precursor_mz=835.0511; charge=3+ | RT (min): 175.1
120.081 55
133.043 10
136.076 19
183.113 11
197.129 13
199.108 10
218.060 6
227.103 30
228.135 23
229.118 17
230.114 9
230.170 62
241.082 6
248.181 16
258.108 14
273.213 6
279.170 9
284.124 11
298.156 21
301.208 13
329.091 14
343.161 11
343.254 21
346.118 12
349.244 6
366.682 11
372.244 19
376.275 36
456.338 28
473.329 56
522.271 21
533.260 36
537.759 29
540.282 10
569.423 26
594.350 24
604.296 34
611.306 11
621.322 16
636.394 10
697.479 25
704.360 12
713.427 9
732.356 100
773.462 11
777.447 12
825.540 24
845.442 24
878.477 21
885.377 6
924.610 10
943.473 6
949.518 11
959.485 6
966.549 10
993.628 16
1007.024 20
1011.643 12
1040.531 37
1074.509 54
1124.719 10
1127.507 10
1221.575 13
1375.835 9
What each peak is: none
Matches: no confident match
Measured neutral mass: 2502.131 Da

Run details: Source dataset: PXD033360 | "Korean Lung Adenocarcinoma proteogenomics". The sample was sourced from Homo sapiens. Conditions of this sample: material: lung tissue; clinical group: never-smoker lung adenocarcinoma without EGFR or ALK alteration; extract: tryptic peptides, high-pH reversed-phase fraction, global proteome; fraction: 4. The enzyme used for digestion was trypsin. Instrument = Q Exactive; fragmentation = HCD.